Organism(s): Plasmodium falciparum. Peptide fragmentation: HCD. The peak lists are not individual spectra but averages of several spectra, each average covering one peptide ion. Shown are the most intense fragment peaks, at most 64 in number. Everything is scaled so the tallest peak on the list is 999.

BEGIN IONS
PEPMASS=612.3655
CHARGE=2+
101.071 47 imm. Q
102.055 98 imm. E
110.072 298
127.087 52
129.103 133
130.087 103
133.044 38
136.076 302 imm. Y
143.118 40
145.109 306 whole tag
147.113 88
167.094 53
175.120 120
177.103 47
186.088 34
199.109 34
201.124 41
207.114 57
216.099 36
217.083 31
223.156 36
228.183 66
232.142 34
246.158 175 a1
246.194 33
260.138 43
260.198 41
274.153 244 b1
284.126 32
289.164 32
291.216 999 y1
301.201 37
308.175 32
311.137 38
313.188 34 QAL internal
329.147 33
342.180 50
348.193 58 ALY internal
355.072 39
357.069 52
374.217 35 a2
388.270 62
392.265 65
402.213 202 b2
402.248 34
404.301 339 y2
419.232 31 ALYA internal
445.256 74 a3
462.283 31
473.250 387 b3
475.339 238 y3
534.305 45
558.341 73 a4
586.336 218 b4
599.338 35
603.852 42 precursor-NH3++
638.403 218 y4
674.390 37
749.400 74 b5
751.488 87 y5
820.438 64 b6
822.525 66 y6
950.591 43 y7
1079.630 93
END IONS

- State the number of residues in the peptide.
  Residue count: 8.

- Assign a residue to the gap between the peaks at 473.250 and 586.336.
  For a gap of 113.086, the match is leucine or isoleucine (L/I), with residue mass 113.084.

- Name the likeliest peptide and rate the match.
  - (+144.10)-EQALYAIK(+144.10)	almost certain

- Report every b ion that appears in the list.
  b1, b2, b3, b4, b5 and b6.

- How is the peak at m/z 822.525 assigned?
  The ion observed at m/z 822.525 is y6. It represents the last 6 residues (ALYAIK), charge 1+.